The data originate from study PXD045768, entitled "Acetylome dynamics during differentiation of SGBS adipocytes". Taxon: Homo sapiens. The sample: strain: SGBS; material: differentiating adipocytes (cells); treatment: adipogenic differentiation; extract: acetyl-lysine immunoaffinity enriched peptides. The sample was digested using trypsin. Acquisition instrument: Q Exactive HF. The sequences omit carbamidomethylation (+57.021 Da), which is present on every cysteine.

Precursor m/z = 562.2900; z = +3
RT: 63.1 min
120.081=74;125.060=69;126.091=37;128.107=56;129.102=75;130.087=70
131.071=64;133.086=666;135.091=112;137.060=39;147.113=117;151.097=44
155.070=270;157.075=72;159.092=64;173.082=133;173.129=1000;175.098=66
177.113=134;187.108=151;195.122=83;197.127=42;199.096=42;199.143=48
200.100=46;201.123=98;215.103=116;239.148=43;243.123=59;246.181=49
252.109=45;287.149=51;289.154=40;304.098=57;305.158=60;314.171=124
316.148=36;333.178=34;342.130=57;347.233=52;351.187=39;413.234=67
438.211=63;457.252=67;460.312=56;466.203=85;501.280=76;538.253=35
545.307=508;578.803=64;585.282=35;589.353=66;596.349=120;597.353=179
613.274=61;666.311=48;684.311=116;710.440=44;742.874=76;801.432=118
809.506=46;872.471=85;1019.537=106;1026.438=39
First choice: SLDVNHFAPDELTVK
Confidence: near certain
Calculated monoisotopic mass: 1683.8468 Da; Explained intensity: 36%; Bonds covered: 11 of 14; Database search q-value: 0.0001; Protein match: Heat shock protein beta-1 (HSPB1, P04792); Residues: 98-112; Measured neutral mass: 1683.848 Da; Termini: one end was not made by the enzyme; Order not fixed by the main ion series: S1-L2, V4-N5, P9-D10
Interpreted peaks:
147.113: y1
246.181: y2
347.233: y3
460.312: y4
589.353: y5
801.432: y7
872.471: y8
1019.537: y9
578.803: y10++
742.874: y13++
201.123: b2
316.148: b3
666.311: b6
613.274: b11++
129.102: y1-H2O
130.087: y1-NH3
173.129: a2
342.130: int PDE
466.203: int DVNH
120.081: imm. F